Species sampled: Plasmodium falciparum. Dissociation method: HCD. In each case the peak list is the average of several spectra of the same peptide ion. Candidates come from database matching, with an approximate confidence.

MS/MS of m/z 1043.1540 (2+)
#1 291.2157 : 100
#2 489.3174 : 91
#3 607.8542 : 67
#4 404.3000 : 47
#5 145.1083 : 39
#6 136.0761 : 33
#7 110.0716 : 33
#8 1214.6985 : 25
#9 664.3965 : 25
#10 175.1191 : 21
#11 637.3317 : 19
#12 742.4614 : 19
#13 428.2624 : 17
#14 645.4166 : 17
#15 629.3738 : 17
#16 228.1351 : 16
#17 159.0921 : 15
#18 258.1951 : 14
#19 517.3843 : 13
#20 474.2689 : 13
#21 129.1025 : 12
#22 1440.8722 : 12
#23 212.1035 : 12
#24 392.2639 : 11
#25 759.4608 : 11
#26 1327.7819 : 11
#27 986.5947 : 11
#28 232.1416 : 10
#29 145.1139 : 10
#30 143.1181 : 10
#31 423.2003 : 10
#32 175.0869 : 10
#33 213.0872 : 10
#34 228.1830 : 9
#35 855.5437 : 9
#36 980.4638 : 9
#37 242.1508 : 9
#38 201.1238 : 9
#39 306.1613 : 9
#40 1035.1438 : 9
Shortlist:
#1 [+144.1021]-IK[+144.1021]DNLNLDLIQIIK[+144.1021] | very strong, 99%
Modifications: an iTRAQ 4-plex tag on the N-terminus, an iTRAQ 4-plex tag on K2 and an iTRAQ 4-plex tag on K14
Chemical formula: C87[13C]9H169N22[15N]3O25
Share of listed intensity explained: 49%
Marked peaks: 145.1083 = whole tag; 228.1351 = int NL; 242.1508 = int IQ; 258.1951 = b1+; 291.2157 = y1+; 404.3000 = y2+; 517.3843 = y3+; 607.8542 = b8++; 645.4166 = b3+; 664.3965 = b9++; 759.4608 = b4+; 986.5947 = b6+; 1214.6985 = b8+; 1327.7819 = b9+; 1440.8722 = b10+